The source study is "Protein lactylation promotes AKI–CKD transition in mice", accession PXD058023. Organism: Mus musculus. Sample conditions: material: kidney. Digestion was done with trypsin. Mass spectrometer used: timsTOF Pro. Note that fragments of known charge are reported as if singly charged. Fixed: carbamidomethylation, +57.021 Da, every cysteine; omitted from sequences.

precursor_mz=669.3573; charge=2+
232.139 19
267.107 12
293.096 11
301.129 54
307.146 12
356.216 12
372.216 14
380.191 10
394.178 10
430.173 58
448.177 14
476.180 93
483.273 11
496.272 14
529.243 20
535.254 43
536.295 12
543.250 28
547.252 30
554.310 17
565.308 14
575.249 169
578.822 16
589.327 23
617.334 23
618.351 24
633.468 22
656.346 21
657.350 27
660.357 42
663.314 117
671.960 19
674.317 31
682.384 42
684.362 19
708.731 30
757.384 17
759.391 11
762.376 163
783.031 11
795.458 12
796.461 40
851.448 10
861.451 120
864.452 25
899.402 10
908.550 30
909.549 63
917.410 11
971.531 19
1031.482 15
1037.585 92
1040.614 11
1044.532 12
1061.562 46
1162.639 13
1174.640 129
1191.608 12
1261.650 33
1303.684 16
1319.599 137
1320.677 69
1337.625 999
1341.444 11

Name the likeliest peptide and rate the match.
YHELITK[+86.0368]YGK
Confidence: probable, 90%

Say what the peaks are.
b(2) at 301.129 | b(3) at 430.173 | b(4) at 543.250 | y(9)-H2O 2+ at 578.822 | b(5) at 656.346 | precursor-H2O 2+ at 660.357 | y(5) at 682.384 | b(6) at 757.384 | y(6) at 795.458 | y(7) at 908.550 | b(7) at 971.531 | y(8) at 1037.585 | y(9) at 1174.640 | b(9) at 1191.608

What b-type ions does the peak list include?
b2, b3, b4, b5, b6, b7 and b9.

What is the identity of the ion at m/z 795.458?
It is y(6) at m/z 795.458: the last 6 residues (ITKYGK), charge 1+.